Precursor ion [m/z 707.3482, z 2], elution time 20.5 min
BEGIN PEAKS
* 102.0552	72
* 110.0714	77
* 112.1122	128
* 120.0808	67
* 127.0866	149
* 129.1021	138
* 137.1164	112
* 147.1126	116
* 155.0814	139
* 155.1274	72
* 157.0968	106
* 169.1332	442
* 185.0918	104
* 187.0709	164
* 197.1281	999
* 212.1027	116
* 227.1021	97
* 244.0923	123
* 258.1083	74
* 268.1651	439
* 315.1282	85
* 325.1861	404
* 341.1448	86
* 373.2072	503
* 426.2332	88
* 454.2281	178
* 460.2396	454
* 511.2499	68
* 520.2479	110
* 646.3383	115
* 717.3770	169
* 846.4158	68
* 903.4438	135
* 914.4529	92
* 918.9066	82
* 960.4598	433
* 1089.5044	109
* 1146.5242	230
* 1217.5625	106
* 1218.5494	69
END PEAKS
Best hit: (+26.02)-LGAGEGGEASVSPEK, highly likely
Modifications: an acetaldehyde adduct on the N-terminus
Intensity explained: 84%
Backbone bonds with an ion: 11 of 14
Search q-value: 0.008
Taxon: Homo sapiens
Neutral mass: 1412.682 Da
Order not shown by the fragments: L1-G2, S10-V11, P13-E14
What each peak is:
- 147.1126: y1
- 373.2072: y3
- 460.2396: y4
- 646.3383: y6
- 717.3770: y7
- 846.4158: y8
- 903.4438: y9
- 960.4598: y10
- 1089.5044: y11
- 1146.5242: y12
- 1217.5625: y13
- 197.1281: b2
- 268.1651: b3
- 325.1861: b4
- 454.2281: b5
- 511.2499: b6
- 129.1021: y1-H2O
- 112.1122: a1
- 169.1332: a2
- 426.2332: a5
- 157.0968: int SP-CO
- 185.0918: int SP
- 187.0709: int GE
- 227.1021: int PE
- 244.0923: int GEG
- 258.1083: int AGE
- 315.1282: int GAGE
- 102.0552: E immonium

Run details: In terms of species, the sample is from Homo sapiens. Sample conditions: strain: HEK293T; material: nuclear extract pull-down; extract: mononucleosome pull-down, in-gel digest; bait: H2AK119ub1 mononucleosome and unmodified H2A mononucleosome mixed. The protease here was trypsin. MS instrument: Q Exactive | fragmentation: HCD.